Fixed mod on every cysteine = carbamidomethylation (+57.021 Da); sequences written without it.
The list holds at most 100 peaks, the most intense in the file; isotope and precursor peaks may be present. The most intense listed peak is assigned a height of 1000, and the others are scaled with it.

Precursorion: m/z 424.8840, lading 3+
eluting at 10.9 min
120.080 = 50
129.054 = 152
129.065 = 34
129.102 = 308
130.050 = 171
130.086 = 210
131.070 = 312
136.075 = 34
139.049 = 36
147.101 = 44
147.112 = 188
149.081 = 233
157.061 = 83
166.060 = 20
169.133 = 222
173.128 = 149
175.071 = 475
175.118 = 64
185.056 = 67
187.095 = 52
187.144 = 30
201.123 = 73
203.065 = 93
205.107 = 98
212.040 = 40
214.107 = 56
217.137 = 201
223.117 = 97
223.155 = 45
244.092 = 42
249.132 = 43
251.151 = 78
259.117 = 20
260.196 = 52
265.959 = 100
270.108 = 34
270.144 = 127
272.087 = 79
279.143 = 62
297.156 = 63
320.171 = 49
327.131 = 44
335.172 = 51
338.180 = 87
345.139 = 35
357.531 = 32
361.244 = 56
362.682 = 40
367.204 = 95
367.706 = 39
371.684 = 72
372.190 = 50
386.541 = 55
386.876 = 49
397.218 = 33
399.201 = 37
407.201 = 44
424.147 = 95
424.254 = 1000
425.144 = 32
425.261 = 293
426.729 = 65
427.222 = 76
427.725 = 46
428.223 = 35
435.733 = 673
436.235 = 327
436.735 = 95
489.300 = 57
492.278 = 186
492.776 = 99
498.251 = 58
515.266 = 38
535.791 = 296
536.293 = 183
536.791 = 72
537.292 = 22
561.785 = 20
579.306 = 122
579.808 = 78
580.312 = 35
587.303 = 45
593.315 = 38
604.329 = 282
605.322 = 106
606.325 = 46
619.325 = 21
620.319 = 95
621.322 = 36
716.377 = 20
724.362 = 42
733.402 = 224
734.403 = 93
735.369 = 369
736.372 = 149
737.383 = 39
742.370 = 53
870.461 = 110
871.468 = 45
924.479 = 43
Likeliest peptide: DSSLHLREGMK 0.99
Mods: none
Calculated mass: 1271.6292 Da
Precursor mass error: +0.7 ppm
Bond coverage: 9 of 10
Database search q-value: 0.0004
Protein: Inositol 1,4,5-trisphosphate-gated calcium channel ITPR2 (Itpr2, Q9Z329)
Neutral mass: 1271.630 Da
Residues whose order the peaks leave open: R7-E8
Peak assignments: 147.11 is y1+ | 335.17 is y3+ | 620.32 is y5+ | 733.40 is y6+ | 367.20 is y6++ | 870.46 is y7+ | 435.73 is y7++ | 492.28 is y8++ | 535.79 is y9++ | 357.53 is y9+++ | 579.31 is y10++ | 386.54 is y10+++ | 203.07 is b2+ | 498.25 is b9++ | 129.10 is y1-H2O+ | 130.09 is y1-NH3+ | 716.38 is y6-NH3+ | 426.73 is y7-H2O++ | 427.22 is y7-NH3++ | 185.06 is b2-H2O+ | 272.09 is b3-H2O+ | 175.07 is a2+ | 320.17 is internal SLH-H2O | 338.18 is internal SLH | 536.29 is internal HLRE | 367.71 is y6++ isotope | 386.88 is y10+++ isotope | 427.73 is y7-NH3++ isotope | 428.22 is y7-NH3++ 2nd isotope | 436.24 is y7++ isotope | 436.74 is y7++ 2nd isotope | 492.78 is y8++ isotope | 537.29 is internal HLRE isotope | 579.81 is y10++ isotope | 580.31 is y10++ 2nd isotope | 621.32 is y5+ isotope | 734.40 is y6+ isotope | 871.47 is y7+ isotope

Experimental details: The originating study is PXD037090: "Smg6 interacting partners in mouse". The sample comes from Mus musculus. Sample conditions: material: testis lysate; treatment: immunoprecipitation with anti-SMG7. Proteins were digested with trypsin. Tandem mass spectra were obtained on LTQ Orbitrap Elite by means of HCD fragmentation.